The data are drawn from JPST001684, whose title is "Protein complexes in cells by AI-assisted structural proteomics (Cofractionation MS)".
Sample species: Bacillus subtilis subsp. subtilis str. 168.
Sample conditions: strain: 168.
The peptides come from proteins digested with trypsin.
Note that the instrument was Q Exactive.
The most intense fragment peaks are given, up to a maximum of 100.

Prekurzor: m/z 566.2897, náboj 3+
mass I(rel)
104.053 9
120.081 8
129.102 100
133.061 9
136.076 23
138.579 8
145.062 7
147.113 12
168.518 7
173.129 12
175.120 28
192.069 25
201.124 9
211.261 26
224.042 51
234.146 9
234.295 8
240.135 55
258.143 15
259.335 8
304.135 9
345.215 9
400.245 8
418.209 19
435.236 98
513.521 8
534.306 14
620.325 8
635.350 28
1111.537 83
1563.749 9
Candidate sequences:
  GSLAEKPSYETVPYR (prob. 99%)
Precursor mass error: +0.3 ppm
Cleavages seen: 8 of 14
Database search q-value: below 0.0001
Species: Bacillus subtilis
Observed mass: 1695.847 Da
Order taken from the database: G1-S2, A4-E5, P7-E10, P13-Y14
Labelled peaks: [(136.076, "imm(Y)"), (145.062, "b(2)"), (173.129, "SL-CO internal"), (175.120, "y(1)"), (201.124, "SL internal"), (240.135, "b(3)-H2O"), (258.143, "b(3)"), (418.209, "y(3)-NH3"), (435.236, "y(3)"), (534.306, "y(4)"), (620.325, "y(10)++"), (635.350, "y(5)"), (1111.537, "y(9)")]